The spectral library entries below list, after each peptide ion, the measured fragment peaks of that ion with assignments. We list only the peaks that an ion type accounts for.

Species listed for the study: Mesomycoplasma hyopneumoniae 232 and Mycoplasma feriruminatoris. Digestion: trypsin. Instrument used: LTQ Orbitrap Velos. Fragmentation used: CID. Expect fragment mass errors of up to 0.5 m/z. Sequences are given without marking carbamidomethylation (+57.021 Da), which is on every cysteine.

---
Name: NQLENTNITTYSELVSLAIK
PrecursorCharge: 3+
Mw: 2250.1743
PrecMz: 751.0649
m_z: [243.15, 260.25, 331.20, 356.17, 444.35, 445.39, 464.46, 485.42, 531.38, 532.49, 556.53, 561.86, 599.33, 630.49, 631.47, 638.17, 681.50, 700.38, 719.39, 811.34, 861.28, 872.57, 873.63, 904.69, 909.53, 927.60, 928.52, 952.28, 959.64, 960.70, 987.49, 996.76, 1005.38, 1011.55, 1028.66, 1053.29, 1111.62, 1112.64, 1129.74, 1223.86, 1292.78]
relInt: [6, 8, 12, 6, 26, 8, 9, 9, 48, 13, 18, 5, 5, 59, 23, 39, 12, 7, 5, 24, 57, 19, 13, 38, 7, 20, 15, 41, 38, 26, 10, 81, 17, 6, 9, 100, 10, 9, 5, 7, 10]
ann: ["b2", "y2", "y3", "b3", "y4", "y4 M+1", "b8++", "b4", "y5", "y5 M+1", "b10-H2O++", "y10++", "b5", "y6", "y6 M+1", "b11-H2O++", "b12-H2O++", "b6", "y13++", "b14++", "b15++", "y8", "y8 M+1", "b16++", "b8-H2O", "b8", "b8 M+1", "b17-H2O++", "y9", "y9 M+1", "b18-H2O++", "b18++", "y18++", "b9-NH3", "b9", "b19++", "b10-H2O", "b10-H2O M+1", "b10", "y11", "b11"]
P(correct): 99%